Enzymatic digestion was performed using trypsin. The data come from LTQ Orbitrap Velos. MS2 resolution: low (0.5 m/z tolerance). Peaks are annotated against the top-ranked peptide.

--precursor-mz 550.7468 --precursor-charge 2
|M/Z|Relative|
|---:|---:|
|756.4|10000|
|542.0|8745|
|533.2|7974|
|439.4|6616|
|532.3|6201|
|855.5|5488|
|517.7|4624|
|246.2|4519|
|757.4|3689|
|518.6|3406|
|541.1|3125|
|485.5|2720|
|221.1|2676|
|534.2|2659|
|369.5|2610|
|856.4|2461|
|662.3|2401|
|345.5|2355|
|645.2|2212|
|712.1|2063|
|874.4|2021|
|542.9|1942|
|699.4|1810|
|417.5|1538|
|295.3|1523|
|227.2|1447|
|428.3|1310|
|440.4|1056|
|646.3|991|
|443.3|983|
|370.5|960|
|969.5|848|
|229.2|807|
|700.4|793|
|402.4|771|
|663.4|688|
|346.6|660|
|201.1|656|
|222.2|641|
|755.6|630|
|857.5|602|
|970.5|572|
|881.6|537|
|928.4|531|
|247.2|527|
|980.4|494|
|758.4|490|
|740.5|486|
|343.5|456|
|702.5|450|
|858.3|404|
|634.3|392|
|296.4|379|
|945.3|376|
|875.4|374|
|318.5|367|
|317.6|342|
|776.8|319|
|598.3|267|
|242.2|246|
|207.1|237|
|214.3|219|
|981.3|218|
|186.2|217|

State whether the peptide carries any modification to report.
Yes. Modification entry: oxidation on M5.

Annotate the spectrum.
ion	m/z
y2	227.2
y4	439.4
y6	699.4
y7	756.4
y8	855.5
y8++	428.3
y9	969.5
y9++	485.5
b2	246.2
b6	662.3
b8	874.4
b9	945.3
b2-NH3	229.2
b5-NH3	532.3
b9-NH3	928.4
a6	634.3
prec-H2O++	542.0
y4 iso1	440.4
b6 iso1	663.4
y6 iso1	700.4
y7 iso1	757.4
b8 iso1	875.4
y9 iso1	970.5

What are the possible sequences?
MNVGM[Oxidation]LPDAH
Estimated confidence: firm

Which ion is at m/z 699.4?
The ion observed at m/z 699.4 is y6. It represents the last 6 residues (MLPDAH), charge 1+.